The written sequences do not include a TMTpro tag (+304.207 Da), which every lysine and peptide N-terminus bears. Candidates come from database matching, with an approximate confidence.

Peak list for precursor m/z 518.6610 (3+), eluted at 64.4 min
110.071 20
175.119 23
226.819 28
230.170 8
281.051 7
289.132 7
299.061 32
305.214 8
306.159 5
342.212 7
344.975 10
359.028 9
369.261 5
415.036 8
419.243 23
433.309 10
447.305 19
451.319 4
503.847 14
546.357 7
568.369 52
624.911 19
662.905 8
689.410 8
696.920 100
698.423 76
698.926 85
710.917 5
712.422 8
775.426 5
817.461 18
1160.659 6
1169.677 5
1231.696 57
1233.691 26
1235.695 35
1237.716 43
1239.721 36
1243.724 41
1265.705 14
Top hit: KGVIELMR (secure, 99%)
Molecular formula: C57[13C]14H126N14[15N]4O17S; Calculated mass: 1552.9620 Da; Explained intensity: 21%; Cleavages seen: 6 of 7; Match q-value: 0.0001
Assigned peaks:
110.071 20 ?
175.119 23 y(1)+
226.819 28 ?
230.170 8 ?
281.051 7 ?
289.132 7 y(2)-NH3+
299.061 32 ?
305.214 8 whole tag
306.159 5 y(2)+
342.212 7 ?
344.975 10 ?
359.028 9 ?
369.261 5 b(1)++
415.036 8 ?
419.243 23 y(3)+
433.309 10 ?
447.305 19 b(3)++
451.319 4 ?
503.847 14 b(4)++
546.357 7 ?
568.369 52 b(5)++
624.911 19 b(6)++
662.905 8 ?
689.410 8 ?
696.920 100 ?
698.423 76 ?
698.926 85 ?
710.917 5 ?
712.422 8 ?
775.426 5 ?
817.461 18 y(7)+
1160.659 6 ?
1169.677 5 ?
1231.696 57 ?
1233.691 26 ?
1235.695 35 ?
1237.716 43 ?
1239.721 36 ?
1243.724 41 ?
1265.705 14 ?

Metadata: The protease here was trypsin. MS/MS acquired on Orbitrap Fusion Lumos.